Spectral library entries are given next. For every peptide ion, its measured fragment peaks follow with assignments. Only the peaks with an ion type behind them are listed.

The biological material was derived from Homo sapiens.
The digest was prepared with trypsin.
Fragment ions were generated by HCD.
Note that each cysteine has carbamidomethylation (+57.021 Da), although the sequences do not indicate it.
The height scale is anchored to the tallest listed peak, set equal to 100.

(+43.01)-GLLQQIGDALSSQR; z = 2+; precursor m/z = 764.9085
101.072 8 immonium Q
175.119 20 y1
186.124 15 a2
214.119 100 b2
242.150 29 internal-LQ
244.093 3 internal-GDA
257.125 23 internal-QQ
286.151 4 y2-NH3
299.208 11 a3
327.203 41 b3
370.209 14 internal-LQQ
390.210 13 y3
455.261 4 b4
460.215 3 y4-NH3
477.242 21 y4
583.321 5 b5
590.324 10 y5
592.801 3 y11-H2O(2+)
661.364 40 y6
696.407 4 b6
776.389 9 y7
833.413 60 y8
946.494 20 y9
1056.544 4 y10-H2O
1057.523 4 y10-NH3
1074.552 19 y10
Estimated probability: 99%

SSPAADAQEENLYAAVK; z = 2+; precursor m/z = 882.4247
129.102 19 y1-H2O
130.086 17 y1-NH3
136.076 27 immonium Y
141.102 27 internal-PA-CO
147.113 34 y1
169.097 55 internal-PA
240.134 40 internal-PAA
246.181 18 y2
254.113 16 b3-H2O
272.124 10 b3
317.219 26 y3
325.151 9 b4-H2O
343.162 19 b4
355.161 69 internal-PAAD
388.256 28 y4
396.187 12 b5-H2O
414.200 12 b5
426.199 17 internal-PAADA
551.320 24 y5
554.258 11 internal-PAADAQ
778.451 13 y7
786.388 11 y15-H2O(2+)
786.888 17 y15-NH3(2+)
795.395 100 y15(2+)
873.424 11 p-H2O(2+)
907.489 20 y8
1036.533 35 y9
1147.566 12 y10-NH3
1164.591 24 y10
1235.629 28 y11
1350.652 30 y12
1421.687 19 y13
Estimated probability: 99%

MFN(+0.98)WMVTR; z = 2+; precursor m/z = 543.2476
120.081 54 immonium F
158.092 5 y1-NH3
159.092 15 immonium W
175.119 26 y1
201.124 5 internal-VT
251.122 100 a2
259.140 10 y2-NH3
274.119 15 internal-N(+0.98)W-CO
276.167 14 y2
279.117 7 b2
302.114 23 internal-N(+0.98)W
358.209 6 y3-NH3
375.235 17 y3
433.153 9 internal-N(+0.98)WM
489.250 4 y4-NH3
506.276 43 y4
692.355 63 y5
790.357 10 y6-NH3
807.382 81 y6
954.452 29 y7
Estimated probability: 99%